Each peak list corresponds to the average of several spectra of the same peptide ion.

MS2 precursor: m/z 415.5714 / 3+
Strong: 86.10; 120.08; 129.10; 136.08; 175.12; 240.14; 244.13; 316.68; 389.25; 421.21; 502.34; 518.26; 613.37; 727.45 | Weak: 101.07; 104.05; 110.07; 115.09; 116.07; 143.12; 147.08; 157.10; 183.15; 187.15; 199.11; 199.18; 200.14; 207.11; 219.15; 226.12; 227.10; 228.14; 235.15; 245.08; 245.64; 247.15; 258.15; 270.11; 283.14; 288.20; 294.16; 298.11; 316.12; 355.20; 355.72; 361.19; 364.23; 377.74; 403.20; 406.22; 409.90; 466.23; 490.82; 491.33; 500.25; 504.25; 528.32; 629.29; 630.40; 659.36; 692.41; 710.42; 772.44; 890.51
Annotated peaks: 175.12: y(1) +R, 288.20: y(2) +I, 389.25: y(3) +T, 502.34: y(4) +L, 630.40: y(5) +Q, 727.45: y(6) +P, 364.23: y(6)++, 890.51: y(7) +Y, 227.10: b(2) +PE, 355.20: b(3) +K, 518.26: b(4) +Y, 613.37: y(5)-NH3, 710.42: y(6)-NH3, 355.72: y(6)-NH3++, 500.25: b(4)-H2O, 199.11: a(2), 409.90: prec-NH3+++, 226.12: int. PQ, 240.14: int. EK-H2O, 258.15: int. EK, 403.20: int. EKY-H2O, 421.21: int. EKY, 86.10: Imm-L/I, 101.07: Imm-Q, 136.08: Imm-Y
Hits:
1. PEKYPQLTIR (0.99)
PTMs: none
Elemental formula: C57H93N15O16
Backbone bonds with an ion: 8 of 9

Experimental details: Organism(s): Escherichia coli. The fragments were produced by HCD.